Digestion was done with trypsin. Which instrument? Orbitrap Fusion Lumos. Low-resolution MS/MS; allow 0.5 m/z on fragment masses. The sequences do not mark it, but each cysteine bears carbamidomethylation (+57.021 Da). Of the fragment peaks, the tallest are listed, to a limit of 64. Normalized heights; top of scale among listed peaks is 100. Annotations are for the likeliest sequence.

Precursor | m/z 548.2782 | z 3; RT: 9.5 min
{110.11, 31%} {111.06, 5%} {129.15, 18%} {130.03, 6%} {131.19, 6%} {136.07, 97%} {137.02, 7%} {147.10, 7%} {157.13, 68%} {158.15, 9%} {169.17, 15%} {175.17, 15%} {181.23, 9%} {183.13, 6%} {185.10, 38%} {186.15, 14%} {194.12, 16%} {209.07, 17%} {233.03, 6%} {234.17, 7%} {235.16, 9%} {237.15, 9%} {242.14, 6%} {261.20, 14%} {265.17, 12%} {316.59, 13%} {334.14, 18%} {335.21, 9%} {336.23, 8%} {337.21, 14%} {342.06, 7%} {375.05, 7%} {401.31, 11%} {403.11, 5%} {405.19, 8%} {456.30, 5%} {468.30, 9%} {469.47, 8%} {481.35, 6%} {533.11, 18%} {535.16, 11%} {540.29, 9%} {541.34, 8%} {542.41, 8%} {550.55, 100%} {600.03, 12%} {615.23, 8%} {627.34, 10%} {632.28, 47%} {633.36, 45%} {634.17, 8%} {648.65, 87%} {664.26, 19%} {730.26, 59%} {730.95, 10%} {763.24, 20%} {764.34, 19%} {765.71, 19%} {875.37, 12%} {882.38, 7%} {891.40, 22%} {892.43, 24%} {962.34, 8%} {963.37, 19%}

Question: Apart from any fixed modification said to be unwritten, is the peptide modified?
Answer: The answer is no.

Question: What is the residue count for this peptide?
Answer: 14 residues long.

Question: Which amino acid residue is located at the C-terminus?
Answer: The residue is arginine (R).

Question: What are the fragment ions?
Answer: 175.17 [y1], 535.16 [y4], 632.28 [y5], 763.24 [y6], 891.40 [y7], 962.34 [y8], 550.55 [y9^2], 600.03 [y10^2], 648.65 [y11^2], 730.26 [y12^2], 765.71 [y13^2], 185.10 [b2], 615.23 [y5-NH3], 157.13 [a2 or y1-H2O], 542.41 [p-H2O^3], 110.11 [imm(H)], 136.07 [imm(Y)]

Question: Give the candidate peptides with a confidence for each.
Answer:
1. LAYPVHAQMPSLCR, probability 99%

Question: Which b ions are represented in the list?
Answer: b2.

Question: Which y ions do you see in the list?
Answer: y1, y4, y5, y6, y7, y8, y9, y10, y11, y12 and y13.

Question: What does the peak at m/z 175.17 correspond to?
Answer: mz=175.17; ion=y1; description=the last residue (R), charge 1+